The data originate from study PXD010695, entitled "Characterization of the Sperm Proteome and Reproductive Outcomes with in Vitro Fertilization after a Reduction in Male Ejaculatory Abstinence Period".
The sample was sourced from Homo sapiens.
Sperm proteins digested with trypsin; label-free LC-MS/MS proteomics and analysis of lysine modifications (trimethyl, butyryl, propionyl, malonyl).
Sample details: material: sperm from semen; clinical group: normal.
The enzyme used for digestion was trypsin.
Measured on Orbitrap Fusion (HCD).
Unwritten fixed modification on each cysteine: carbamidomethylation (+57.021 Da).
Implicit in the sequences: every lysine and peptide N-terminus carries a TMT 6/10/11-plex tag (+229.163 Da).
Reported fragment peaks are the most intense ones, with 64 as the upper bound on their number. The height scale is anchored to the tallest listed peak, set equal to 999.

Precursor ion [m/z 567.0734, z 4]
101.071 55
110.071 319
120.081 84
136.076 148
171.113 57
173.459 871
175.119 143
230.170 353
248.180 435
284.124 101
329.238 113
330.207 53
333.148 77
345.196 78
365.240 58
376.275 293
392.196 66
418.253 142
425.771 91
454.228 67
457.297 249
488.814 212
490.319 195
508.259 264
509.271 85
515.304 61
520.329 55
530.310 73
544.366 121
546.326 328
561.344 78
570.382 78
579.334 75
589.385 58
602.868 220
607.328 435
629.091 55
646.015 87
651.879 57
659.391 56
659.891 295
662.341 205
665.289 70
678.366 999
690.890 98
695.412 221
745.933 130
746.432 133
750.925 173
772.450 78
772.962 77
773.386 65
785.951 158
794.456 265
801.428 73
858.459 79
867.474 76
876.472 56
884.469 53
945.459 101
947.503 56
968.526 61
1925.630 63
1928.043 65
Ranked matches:
#1 DYVAPTANLDQKDK (prob. 99%)
Mods: only the fixed ones | Molecular formula: C92[13C]12H168N21[15N]3O31 | Calculated mass: 2264.2621 Da | Share of listed intensity explained: 49% | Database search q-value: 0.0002 | Protein: Staphylococcal nuclease domain-containing protein 1 (SND1, Q7KZF4) | Position in protein: 328-341 | Species: Homo sapiens | Measured neutral mass: 2264.264 Da
Annotation:
101.071 55 imm Q
110.071 319 ?
120.081 84 ?
136.076 148 imm Y
171.113 57 VA internal
173.459 871 ?
175.119 143 ?
230.170 353 tag ion
248.180 435 ?
284.124 101 ?
329.238 113 ?
330.207 53 ?
333.148 77 ?
345.196 78 b1
365.240 58 ?
376.275 293 y1
392.196 66 ?
418.253 142 ?
425.771 91 ?
454.228 67 ?
457.297 249 ?
488.814 212 y4^2+
490.319 195 ?
508.259 264 b2
509.271 85 ?
515.304 61 ?
520.329 55 ?
530.310 73 ?
544.366 121 ?
546.326 328 y5^2+
561.344 78 ?
570.382 78 ?
579.334 75 a3
589.385 58 ?
602.868 220 y6^2+
607.328 435 b3
629.091 55 ?
646.015 87 ?
651.879 57 ?
659.391 56 ?
659.891 295 y7^2+
662.341 205 ?
665.289 70 ?
678.366 999 b4
690.890 98 ?
695.412 221 y8^2+
745.933 130 y9^2+
746.432 133 y9^2+ 13C
750.925 173 ?
772.450 78 ?
772.962 77 ?
773.386 65 ?
785.951 158 y10-NH3^2+
794.456 265 y10^2+
801.428 73 ?
858.459 79 b6-H2O
867.474 76 ?
876.472 56 b6
884.469 53 ?
945.459 101 ?
947.503 56 b7
968.526 61 ?
1925.630 63 ?
1928.043 65 ?